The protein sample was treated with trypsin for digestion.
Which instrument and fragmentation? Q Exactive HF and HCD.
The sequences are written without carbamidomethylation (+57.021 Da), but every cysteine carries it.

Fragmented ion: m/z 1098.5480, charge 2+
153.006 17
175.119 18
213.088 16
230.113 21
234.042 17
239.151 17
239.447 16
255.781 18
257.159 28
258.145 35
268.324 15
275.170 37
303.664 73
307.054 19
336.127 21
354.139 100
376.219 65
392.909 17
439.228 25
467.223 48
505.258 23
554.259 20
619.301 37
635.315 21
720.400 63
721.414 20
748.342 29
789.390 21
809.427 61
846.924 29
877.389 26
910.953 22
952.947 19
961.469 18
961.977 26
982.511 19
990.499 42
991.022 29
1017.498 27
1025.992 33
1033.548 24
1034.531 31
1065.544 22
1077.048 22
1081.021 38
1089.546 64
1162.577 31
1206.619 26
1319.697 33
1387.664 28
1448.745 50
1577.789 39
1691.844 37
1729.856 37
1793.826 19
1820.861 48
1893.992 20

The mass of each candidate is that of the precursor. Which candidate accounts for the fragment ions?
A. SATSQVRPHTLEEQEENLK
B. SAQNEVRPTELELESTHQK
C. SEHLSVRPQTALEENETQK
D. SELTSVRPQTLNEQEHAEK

Best fit: C
Matched fragment ions of the b and y series: 1 for A, 2 for B, 24 for C and 1 for D.

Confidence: 0.99
Peak assignments:
  230.113 int(QT)
  257.159 y2-H2O
  258.145 y2-NH3
  275.170 y2
  336.127 b3-H2O
  354.139 b3
  376.219 y3
  439.228 a4
  467.223 b4
  505.258 y4
  554.259 b5
  619.301 y5
  635.315 b6-H2O
  748.342 y6
  789.390 b14++
  809.427 b7
  877.389 y7
  910.953 b16++
  952.947 b17-NH3++
  961.469 b17++
  961.977 b17++ M+1
  990.499 y17++
  1017.498 b9-NH3
  1034.531 b9
  1089.546 precursor-H2O++
  1162.577 y10
  1206.619 b11
  1319.697 b12
  1387.664 y12
  1448.745 b13
  1577.789 b14
  1691.844 b15
  1729.856 y15
  1820.861 b16